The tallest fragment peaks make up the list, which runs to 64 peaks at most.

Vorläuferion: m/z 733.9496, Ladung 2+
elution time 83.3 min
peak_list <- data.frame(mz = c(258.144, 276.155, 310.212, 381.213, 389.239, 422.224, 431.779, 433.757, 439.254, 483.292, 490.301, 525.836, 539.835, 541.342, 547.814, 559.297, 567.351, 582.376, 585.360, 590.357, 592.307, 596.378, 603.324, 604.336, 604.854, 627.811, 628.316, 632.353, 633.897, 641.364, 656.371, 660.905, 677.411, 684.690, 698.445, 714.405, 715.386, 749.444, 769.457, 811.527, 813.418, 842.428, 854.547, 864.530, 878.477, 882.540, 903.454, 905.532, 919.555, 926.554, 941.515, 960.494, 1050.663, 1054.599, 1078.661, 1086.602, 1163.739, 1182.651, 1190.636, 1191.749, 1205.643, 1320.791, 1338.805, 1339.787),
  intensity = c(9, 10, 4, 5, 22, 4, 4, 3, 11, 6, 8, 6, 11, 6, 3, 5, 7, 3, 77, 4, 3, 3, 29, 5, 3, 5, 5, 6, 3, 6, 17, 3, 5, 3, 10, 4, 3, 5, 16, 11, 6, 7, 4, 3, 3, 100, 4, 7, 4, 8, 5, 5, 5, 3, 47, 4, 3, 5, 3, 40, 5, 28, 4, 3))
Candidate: ISAIRDILPVLEK
Reliability: very high
Modifications: none | Precursor neutral mass: 1465.885 Da | Order not fixed by the main ion series: A3-R5
Identified fragments: y2-H2O at 258.14, y2 at 276.16, internal-LPV at 310.21, y3 at 389.24, internal-DILP at 439.25, b9^2 at 490.30, b10^2 at 539.84, b5 at 541.34, y5-H2O at 567.35, y5 at 585.36, b11^2 at 596.38, y11^2 at 633.90, b6 at 656.37, b12^2 at 660.91, y12^2 at 677.41, y6 at 698.45, b7 at 769.46, y7 at 811.53, a8 at 854.55, b8-H2O at 864.53, b8 at 882.54, y8 at 926.55, a10 at 1050.66, b10 at 1078.66, b11 at 1191.75, b12 at 1320.79

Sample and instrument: Digestion was done with trypsin. The peptide ions were fragmented by CID; the mass spectrometer was LTQ Orbitrap Velos.